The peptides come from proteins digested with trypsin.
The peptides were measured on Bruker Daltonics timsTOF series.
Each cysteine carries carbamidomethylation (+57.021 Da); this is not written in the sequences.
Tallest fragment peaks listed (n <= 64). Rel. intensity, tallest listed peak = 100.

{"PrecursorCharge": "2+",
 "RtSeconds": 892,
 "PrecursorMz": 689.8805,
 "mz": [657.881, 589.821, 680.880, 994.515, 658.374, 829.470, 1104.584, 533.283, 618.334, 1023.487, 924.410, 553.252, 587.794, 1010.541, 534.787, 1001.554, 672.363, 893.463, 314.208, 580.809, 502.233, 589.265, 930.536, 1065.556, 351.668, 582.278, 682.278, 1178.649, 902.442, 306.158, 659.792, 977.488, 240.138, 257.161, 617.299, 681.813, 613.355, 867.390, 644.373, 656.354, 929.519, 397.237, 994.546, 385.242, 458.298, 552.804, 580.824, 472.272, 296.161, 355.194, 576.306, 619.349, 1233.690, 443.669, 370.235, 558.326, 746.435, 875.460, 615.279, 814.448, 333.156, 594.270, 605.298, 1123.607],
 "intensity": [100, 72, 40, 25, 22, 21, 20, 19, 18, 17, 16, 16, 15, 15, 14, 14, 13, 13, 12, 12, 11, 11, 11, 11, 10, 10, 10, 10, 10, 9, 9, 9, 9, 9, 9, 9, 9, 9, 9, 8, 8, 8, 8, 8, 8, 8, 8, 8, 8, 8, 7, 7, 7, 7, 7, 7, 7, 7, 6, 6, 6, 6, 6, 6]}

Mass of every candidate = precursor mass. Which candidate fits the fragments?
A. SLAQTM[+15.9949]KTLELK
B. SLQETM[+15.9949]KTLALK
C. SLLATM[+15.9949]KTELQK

The peptide is SLLATM[+15.9949]KTELQK (C).

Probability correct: 99%
What each peak is: 618.33 (y(5)); 746.44 (y(6) +K); 893.46 (y(7) +M[+15.9949]); 994.52 (y(8) +T); 1065.56 (y(9) +A); 533.28 (y(9)^2); 1178.65 (y(10) +L); 589.82 (y(10)^2); 314.21 (b(3) +SLL); 385.24 (b(4) +A); 1104.58 (b(10)); 552.80 (b(10)^2); 257.16 (y(2)-H2O); 829.47 (y(7)-CH4SO); 875.46 (y(7)-H2O); 977.49 (y(8)-NH3); 1001.55 (y(9)-CH4SO); 580.82 (y(10)-H2O^2); 657.88 (precursor-CH4SO^2); 680.88 (precursor-H2O^2); 472.27 (internal KTEL)